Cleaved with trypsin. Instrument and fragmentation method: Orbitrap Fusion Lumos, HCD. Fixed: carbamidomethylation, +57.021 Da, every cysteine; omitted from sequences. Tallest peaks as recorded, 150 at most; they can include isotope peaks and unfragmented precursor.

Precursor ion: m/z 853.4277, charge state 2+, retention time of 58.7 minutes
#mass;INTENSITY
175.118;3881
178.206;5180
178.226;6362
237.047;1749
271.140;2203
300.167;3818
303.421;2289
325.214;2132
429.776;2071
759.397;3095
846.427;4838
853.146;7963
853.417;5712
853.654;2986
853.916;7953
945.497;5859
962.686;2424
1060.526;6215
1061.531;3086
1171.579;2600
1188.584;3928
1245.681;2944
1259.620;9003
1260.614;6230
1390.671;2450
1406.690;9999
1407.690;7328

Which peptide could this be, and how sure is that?
  GK[GG]FAQDVSQDDLIR, 0.99

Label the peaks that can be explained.
y_1 = 175.118, y_6 = 759.397, y_7 = 846.427, y_8 = 945.497, y_9 = 1060.526, y_10 = 1188.584, y_11 = 1259.620, y_12 = 1406.690, b_2 = 300.167, y_9 isotope = 1061.531, y_11 isotope = 1260.614, y_12 isotope = 1407.690

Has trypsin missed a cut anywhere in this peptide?
Zero missed sites.

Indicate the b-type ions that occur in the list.
b2.

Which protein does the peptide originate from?
Vacuolar-sorting protein SNF8 (SNF8, Q96H20), residues 133 to 146.